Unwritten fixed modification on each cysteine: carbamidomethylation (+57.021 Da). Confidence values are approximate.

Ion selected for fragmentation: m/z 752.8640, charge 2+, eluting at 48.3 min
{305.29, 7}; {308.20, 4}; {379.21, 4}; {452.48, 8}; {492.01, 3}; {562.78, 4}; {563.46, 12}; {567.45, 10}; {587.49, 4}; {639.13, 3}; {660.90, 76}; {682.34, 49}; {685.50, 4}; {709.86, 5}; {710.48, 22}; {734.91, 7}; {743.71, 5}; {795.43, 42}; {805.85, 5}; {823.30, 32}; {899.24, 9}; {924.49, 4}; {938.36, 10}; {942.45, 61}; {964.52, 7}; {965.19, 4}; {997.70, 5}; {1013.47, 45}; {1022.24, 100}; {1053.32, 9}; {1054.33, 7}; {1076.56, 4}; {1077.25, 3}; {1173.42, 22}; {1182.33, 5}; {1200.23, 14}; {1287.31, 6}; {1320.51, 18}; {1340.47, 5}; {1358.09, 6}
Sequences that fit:
- AIFCAFLDDFSAK, probability 99%
Modifications: only the fixed ones | Elemental formula: C70H101N15O20S | Explained intensity: 70% | From protein: Threonine synthase (thrC, A0A5D0WTP8) | Species: Acetobacterium wieringae | Observed mass: 1503.713 Da
Peak assignments:
{305.29, 7} (y(3)); {308.20, 4} (unassigned); {379.21, 4} (unassigned); {452.48, 8} (y(4)); {492.01, 3} (unassigned); {562.78, 4} (unassigned); {563.46, 12} (b(5)); {567.45, 10} (y(5)); {587.49, 4} (y(10)(2+)); {639.13, 3} (unassigned); {660.90, 76} (y(11)(2+)); {682.34, 49} (y(6)); {685.50, 4} (unassigned); {709.86, 5} (unassigned); {710.48, 22} (b(6)); {734.91, 7} (unassigned); {743.71, 5} (unassigned); {795.43, 42} (y(7)); {805.85, 5} (unassigned); {823.30, 32} (b(7)); {899.24, 9} (unassigned); {924.49, 4} (y(8)-18); {938.36, 10} (b(8)); {942.45, 61} (y(8)); {964.52, 7} (unassigned); {965.19, 4} (unassigned); {997.70, 5} (unassigned); {1013.47, 45} (y(9)); {1022.24, 100} (unassigned); {1053.32, 9} (b(9)); {1054.33, 7} (unassigned); {1076.56, 4} (unassigned); {1077.25, 3} (unassigned); {1173.42, 22} (y(10)); {1182.33, 5} (b(10)-18); {1200.23, 14} (b(10)); {1287.31, 6} (unassigned); {1320.51, 18} (y(11)); {1340.47, 5} (b(12)-18); {1358.09, 6} (unassigned)

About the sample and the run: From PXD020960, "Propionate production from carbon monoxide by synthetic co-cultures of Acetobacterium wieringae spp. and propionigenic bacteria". The study's record names Acetobacterium wieringae and Anaerotignum neopropionicum DSM 3847. Conditions of this sample: strain: Acetobacterium wieringae strain JM + Anaerotignum neopropionicum DSM 3847; material: cell pellet; treatment: carbon monoxide with 20 mM acetate; medium: basal medium with 1 mM formate, 0.1 g/L yeast extract, 20 mM acetate, CO/N2/CO2 (50:30:20) headspace; time: day 4; extract: SDS lysate, in-gel trypsin digest; fraction: gel slice 1. Digestion of the proteins employed trypsin. Fragmentation: CID; instrument: LTQ Orbitrap. Fragment masses are of low resolution, good to about 0.5 m/z.